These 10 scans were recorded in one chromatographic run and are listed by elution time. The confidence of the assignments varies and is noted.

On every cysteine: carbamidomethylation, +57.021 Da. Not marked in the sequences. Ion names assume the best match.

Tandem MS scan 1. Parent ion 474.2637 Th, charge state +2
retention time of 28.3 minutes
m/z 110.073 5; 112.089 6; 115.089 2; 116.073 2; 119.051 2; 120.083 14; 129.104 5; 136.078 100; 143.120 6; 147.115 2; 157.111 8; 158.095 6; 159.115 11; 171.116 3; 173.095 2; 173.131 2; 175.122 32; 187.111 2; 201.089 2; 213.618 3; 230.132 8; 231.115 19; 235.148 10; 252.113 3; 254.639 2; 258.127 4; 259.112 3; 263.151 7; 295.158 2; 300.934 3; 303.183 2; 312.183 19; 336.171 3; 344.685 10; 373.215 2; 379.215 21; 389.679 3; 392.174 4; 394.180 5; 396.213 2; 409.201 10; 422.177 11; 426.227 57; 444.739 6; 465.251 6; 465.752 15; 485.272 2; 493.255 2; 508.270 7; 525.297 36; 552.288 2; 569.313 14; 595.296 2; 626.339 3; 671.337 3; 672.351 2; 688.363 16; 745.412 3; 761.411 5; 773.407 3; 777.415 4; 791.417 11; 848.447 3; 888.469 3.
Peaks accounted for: {"112.089": "immonium R-NH3", "120.083": "immonium F", "157.111": "y(1)-H2O", "158.095": "y(1)-NH3", "175.122": "y(1)", "379.215": "y(3)", "396.213": "y(7)++", "465.752": "p-NH3++", "552.288": "b(5)-NH3", "569.313": "b(5)", "595.296": "y(5)", "626.339": "b(6)", "745.412": "a(7)", "773.407": "b(7)", "791.417": "y(7)"}
Call: RPVTDGFR [more likely than not, 75%]; alternatively anything else [less likely, 25%]
Neutral mass: 946.513 Da

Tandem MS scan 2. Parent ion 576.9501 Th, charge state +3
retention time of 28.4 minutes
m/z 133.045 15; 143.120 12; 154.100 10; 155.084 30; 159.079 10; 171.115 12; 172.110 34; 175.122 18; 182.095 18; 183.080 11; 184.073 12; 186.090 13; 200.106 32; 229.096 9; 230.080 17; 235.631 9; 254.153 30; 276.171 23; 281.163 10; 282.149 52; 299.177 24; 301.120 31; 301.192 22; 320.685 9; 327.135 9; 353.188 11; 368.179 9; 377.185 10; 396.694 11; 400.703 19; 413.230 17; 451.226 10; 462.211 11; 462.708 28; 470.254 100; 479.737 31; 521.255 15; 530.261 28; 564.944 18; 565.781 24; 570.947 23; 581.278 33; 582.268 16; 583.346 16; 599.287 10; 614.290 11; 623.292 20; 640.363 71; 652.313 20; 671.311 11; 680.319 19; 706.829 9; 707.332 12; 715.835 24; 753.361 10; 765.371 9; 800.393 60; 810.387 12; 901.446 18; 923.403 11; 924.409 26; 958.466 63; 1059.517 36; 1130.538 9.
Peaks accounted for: {"133.045": "immonium C(cam)", "143.120": "AV-CO internal", "159.079": "TG internal", "171.115": "AV internal", "172.110": "a(2)", "175.122": "y(1)", "182.095": "b(2)-H2O", "183.080": "b(2)-NH3", "186.090": "AN internal", "200.106": "b(2)", "230.080": "ND internal", "235.631": "y(4)++", "276.171": "y(2)", "281.163": "b(3)-H2O", "282.149": "b(3)-NH3", "299.177": "b(3)", "301.120": "AND internal", "320.685": "y(6)++", "353.188": "b(4)-NH3", "400.703": "y(7)++", "413.230": "y(3)", "451.226": "y(8)++", "470.254": "y(4)", "479.737": "y(9)++", "521.255": "y(10)-H2O++", "530.261": "y(10)++", "565.781": "y(11)++", "570.947": "p-H2O+++", "581.278": "b(6)-H2O", "583.346": "y(5)", "599.287": "b(6)", "614.290": "y(12)-H2O++", "623.292": "y(12)++", "640.363": "y(6)", "652.313": "b(7)-H2O", "671.311": "y(13)-H2O++", "680.319": "y(13)++", "706.829": "y(14)-H2O++", "707.332": "y(14)-H2O++ M+1", "715.835": "y(14)++", "753.361": "b(8)-H2O", "765.371": "y(15)++", "800.393": "y(7)", "810.387": "b(9)-H2O", "901.446": "y(8)", "958.466": "y(9)", "1059.517": "y(10)"}
Call: QAVANDATGTCGIGHTR [almost certain, 99%]
Precursor error: +15.9 ppm
Neutral mass: 1727.828 Da

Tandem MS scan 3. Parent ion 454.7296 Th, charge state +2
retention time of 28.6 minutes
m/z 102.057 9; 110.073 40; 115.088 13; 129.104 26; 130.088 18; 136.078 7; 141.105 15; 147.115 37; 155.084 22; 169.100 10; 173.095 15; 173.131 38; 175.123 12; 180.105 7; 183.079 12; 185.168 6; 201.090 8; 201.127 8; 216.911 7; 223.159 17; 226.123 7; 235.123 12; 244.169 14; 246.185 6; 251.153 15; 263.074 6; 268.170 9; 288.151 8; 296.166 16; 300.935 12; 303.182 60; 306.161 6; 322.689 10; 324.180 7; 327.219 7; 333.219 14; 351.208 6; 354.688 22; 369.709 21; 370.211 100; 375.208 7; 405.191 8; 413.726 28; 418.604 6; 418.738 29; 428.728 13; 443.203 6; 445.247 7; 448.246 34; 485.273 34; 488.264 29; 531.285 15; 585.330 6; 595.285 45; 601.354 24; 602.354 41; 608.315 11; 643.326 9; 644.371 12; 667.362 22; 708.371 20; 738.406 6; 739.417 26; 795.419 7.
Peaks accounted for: {"102.057": "a(1)", "129.104": "y(1)-H2O", "130.088": "y(1)-NH3", "147.115": "y(1)", "173.095": "a(2)", "183.079": "b(2)-H2O", "201.090": "b(2)", "246.185": "y(2)", "296.166": "b(3)-H2O", "322.689": "y(6)-CH4SO++", "333.219": "y(3)", "354.688": "y(6)++", "443.203": "b(4)-H2O", "448.246": "y(4)", "531.285": "y(5)-CH4SO", "595.285": "y(5)", "644.371": "y(6)-CH4SO", "708.371": "y(6)"}
Call: EALM(+15.99)DSVK [almost certain, 99%]
Precursor error: +13.8 ppm
Neutral mass: 907.445 Da

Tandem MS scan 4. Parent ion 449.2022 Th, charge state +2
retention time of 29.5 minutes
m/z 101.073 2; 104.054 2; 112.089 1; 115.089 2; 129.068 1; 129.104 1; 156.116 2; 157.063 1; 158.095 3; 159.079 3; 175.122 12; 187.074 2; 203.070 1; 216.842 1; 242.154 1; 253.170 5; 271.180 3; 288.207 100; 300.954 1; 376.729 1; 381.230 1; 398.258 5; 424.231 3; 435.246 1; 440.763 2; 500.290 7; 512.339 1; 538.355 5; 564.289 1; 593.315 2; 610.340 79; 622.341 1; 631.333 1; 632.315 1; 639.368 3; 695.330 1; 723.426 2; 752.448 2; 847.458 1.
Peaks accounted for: {"104.054": "immonium M", "112.089": "immonium R-NH3", "158.095": "y(1)-NH3", "175.122": "y(1)", "203.070": "b(2)", "435.246": "y(3)", "500.290": "y(4)-CH4SO", "564.289": "y(4)", "631.333": "y(5)-CH4SO", "695.330": "y(5)"}
Call: SDMEIM(+15.99)R [highly likely, 90%]
Precursor error: +18.5 ppm
Neutral mass: 896.390 Da

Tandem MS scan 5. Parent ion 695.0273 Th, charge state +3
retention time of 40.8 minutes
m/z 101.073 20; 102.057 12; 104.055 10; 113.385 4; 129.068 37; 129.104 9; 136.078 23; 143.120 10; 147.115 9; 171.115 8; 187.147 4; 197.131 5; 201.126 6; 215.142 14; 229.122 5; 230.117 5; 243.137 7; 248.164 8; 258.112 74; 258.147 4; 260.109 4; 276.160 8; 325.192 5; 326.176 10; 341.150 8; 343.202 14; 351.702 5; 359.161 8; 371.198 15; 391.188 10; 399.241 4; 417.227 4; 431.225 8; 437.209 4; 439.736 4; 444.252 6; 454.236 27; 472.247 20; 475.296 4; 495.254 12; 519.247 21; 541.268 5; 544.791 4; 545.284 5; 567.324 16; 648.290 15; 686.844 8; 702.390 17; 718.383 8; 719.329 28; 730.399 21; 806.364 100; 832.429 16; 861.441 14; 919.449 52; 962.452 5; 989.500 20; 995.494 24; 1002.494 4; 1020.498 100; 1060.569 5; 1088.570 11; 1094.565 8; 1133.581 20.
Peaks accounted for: {"101.073": "immonium Q", "102.057": "immonium E", "104.055": "immonium M", "129.104": "y(1)-H2O", "136.078": "immonium Y", "147.115": "y(1)", "215.142": "a(2)", "243.137": "b(2)", "248.164": "y(2)", "399.241": "b(3)", "431.225": "b(7)++", "475.296": "y(4)", "495.254": "b(8)++", "544.791": "b(9)++", "718.383": "y(6)", "730.399": "b(6)", "832.429": "y(7)", "861.441": "b(7)", "989.500": "b(8)", "995.494": "y(8)", "1060.569": "a(9)", "1088.570": "b(9)", "1094.565": "y(9)"}
Call: LERPAYMQVYNNEQVTK [almost certain, 99%]
Precursor error: +19.0 ppm
Neutral mass: 2082.060 Da
Likely co-fragmented peptide: GAEITISAEGADEK (2+), giving b(2) 129.068, b(3) 258.112, y(2) 276.160, b(4) 371.198, y(3) 391.188, b(5) 472.247, y(5) 519.247, y(6) 648.290, y(7) 719.329, y(8) 806.364, y(9) 919.449, y(10) 1020.498, y(11) 1133.581

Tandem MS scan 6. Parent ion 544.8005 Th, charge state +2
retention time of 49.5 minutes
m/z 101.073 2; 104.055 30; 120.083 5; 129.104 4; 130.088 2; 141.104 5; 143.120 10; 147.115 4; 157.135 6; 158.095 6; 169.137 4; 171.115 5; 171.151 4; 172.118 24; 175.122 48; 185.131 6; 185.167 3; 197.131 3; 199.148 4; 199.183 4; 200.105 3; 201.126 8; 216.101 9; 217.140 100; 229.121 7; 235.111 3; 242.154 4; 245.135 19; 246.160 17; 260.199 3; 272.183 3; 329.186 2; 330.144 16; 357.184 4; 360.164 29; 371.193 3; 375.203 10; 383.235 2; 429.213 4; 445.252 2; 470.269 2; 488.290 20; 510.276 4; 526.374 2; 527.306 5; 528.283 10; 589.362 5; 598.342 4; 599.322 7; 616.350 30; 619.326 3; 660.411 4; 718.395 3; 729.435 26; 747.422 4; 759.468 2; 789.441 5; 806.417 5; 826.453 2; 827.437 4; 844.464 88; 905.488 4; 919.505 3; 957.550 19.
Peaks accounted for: {"101.073": "immonium Q", "104.055": "immonium M", "158.095": "y(1)-NH3", "175.122": "y(1)", "201.126": "LD-CO internal", "217.140": "a(2)", "229.121": "LD internal", "242.154": "LQ internal", "245.135": "b(2)", "246.160": "y(2)", "357.184": "DLQ internal", "360.164": "b(3)", "375.203": "y(3)", "470.269": "y(8)-H2O++", "488.290": "y(4)", "598.342": "y(5)-H2O", "599.322": "y(5)-NH3", "616.350": "y(5)", "729.435": "y(6)", "826.453": "y(7)-H2O", "827.437": "y(7)-NH3", "844.464": "y(7)", "957.550": "y(8)"}
Call: MLDLQLEAR [almost certain, 99%]
Precursor error: +15.5 ppm
Neutral mass: 1087.586 Da

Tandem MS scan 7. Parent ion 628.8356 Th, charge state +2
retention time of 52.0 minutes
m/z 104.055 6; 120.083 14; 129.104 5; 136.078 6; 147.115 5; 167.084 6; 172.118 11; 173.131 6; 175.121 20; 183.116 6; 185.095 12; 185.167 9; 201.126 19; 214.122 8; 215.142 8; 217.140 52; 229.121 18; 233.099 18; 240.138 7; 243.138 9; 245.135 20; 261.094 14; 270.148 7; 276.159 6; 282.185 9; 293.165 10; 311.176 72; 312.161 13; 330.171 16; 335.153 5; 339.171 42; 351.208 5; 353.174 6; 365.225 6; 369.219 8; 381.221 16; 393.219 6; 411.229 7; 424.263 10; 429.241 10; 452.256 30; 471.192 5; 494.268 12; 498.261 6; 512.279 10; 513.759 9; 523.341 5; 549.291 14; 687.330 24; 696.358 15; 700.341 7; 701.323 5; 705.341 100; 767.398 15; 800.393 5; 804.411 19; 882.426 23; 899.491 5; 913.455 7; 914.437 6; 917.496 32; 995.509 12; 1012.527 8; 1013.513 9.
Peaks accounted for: {"104.055": "immonium M", "120.083": "immonium F", "129.104": "y(1)-H2O", "136.078": "immonium Y", "147.115": "y(1)", "217.140": "a(2)", "245.135": "b(2)", "276.159": "y(2)", "700.341": "y(5)", "913.455": "y(7)", "1012.527": "y(8)"}
Call: MIVNVFYNEK [highly likely, 90%]
Precursor error: +23.5 ppm
Neutral mass: 1255.657 Da

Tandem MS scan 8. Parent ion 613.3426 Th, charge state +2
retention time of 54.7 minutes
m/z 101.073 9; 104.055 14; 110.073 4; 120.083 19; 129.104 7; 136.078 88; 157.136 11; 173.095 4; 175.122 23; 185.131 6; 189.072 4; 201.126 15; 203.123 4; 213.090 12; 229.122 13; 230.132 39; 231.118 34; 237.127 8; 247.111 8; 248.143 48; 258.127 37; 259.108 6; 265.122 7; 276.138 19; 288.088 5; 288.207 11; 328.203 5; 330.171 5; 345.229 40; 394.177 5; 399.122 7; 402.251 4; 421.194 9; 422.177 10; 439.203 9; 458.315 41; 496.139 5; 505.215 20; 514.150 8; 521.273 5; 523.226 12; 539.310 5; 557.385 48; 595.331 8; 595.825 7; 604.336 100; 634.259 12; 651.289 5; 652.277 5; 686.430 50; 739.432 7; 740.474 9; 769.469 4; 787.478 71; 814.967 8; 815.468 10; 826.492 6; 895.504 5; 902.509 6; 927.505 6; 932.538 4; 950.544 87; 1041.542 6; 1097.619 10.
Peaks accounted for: {"101.073": "a(1)", "120.083": "immonium F", "136.078": "immonium Y", "175.122": "y(1)", "201.126": "EV-CO internal", "229.122": "EV internal", "237.127": "YT-CO internal", "247.111": "YT-H2O internal", "248.143": "a(2)", "258.127": "b(2)-H2O", "265.122": "YT internal", "276.138": "b(2)", "288.207": "y(2)", "328.203": "y(3)-NH3", "330.171": "TEV internal", "345.229": "y(3)", "421.194": "b(3)-H2O", "422.177": "b(3)-NH3", "439.203": "b(3)", "458.315": "y(4)", "523.226": "b(4)-NH3", "557.385": "y(5)", "604.336": "p-H2O++", "651.289": "b(5)-H2O", "652.277": "b(5)-NH3", "686.430": "y(6)", "769.469": "y(7)-H2O", "787.478": "y(7)", "932.538": "y(8)-H2O", "950.544": "y(8)", "1097.619": "y(9)"}
Call: QFYTEVLGLR [almost certain, 99%]
Precursor error: +16.6 ppm
Neutral mass: 1224.671 Da

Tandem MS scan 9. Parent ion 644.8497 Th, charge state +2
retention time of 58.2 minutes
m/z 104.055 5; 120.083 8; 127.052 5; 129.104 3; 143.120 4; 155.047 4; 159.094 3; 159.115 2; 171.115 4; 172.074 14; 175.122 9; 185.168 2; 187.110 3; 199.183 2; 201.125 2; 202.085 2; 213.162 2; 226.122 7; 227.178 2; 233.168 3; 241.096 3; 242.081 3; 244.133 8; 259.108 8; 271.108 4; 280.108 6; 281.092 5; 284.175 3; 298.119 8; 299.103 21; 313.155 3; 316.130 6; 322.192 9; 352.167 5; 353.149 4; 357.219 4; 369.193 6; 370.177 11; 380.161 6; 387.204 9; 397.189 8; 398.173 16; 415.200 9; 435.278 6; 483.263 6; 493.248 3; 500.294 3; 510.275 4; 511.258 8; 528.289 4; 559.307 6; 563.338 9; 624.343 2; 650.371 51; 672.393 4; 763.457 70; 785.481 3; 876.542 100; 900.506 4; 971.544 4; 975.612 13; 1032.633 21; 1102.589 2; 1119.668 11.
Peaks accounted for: {"104.055": "immonium M", "120.083": "immonium F", "129.104": "y(1)-H2O", "159.115": "a(2)", "187.110": "b(2)", "284.175": "y(2)", "559.307": "y(5)", "672.393": "y(6)", "785.481": "y(7)", "900.506": "y(8)", "971.544": "y(9)", "1102.589": "y(10)"}
Call: VSMADLLGAFHK [highly likely, 90%]
Precursor error: +15.7 ppm
Neutral mass: 1287.685 Da

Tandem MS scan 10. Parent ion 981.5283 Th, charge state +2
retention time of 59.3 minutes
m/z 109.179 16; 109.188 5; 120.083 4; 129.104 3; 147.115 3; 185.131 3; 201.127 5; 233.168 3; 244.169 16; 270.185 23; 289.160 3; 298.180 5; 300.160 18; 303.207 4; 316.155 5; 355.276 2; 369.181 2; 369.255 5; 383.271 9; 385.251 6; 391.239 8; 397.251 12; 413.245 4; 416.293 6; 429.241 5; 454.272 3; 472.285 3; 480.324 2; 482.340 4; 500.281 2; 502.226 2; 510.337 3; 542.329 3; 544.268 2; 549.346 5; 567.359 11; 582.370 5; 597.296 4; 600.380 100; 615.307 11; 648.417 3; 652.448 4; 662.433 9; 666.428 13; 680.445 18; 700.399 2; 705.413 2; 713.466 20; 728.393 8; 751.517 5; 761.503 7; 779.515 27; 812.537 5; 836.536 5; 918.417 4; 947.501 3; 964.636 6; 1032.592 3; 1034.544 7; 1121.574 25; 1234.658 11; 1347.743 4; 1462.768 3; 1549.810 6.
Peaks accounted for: {"120.083": "immonium F", "129.104": "y(1)-H2O", "147.115": "y(1)", "185.131": "b(2)", "244.169": "y(2)", "300.160": "b(3)", "316.155": "DIS internal", "385.251": "a(4)", "391.239": "y(3)", "413.245": "b(4)", "429.241": "ISDL internal", "472.285": "a(5)", "500.281": "b(5)", "597.296": "b(6)-H2O", "615.307": "b(6)", "700.399": "a(7)", "728.393": "b(7)", "947.501": "y(8)", "1034.544": "y(9)", "1121.574": "y(10)", "1234.658": "y(11)", "1347.743": "y(12)", "1462.768": "y(13)", "1549.810": "y(14)"}
Call: IADISDLISSNQSNLFPK [almost certain, 99%]
Precursor error: +16.0 ppm
Neutral mass: 1961.042 Da

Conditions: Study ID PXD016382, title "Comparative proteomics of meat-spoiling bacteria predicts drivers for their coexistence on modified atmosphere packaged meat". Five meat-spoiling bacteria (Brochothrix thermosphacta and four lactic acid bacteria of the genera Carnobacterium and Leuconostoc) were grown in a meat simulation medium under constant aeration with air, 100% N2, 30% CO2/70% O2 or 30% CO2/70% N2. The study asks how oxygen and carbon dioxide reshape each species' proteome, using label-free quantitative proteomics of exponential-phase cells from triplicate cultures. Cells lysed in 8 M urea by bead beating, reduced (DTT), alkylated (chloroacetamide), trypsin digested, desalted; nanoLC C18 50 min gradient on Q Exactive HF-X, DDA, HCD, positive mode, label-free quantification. Recorded for this sample: material: bacterial cells; medium: meat simulation medium; time: exponential growth phase. The proteins were cleaved with trypsin. Mass spectrometer: Q Exactive HF-X. Fragmentation method: HCD.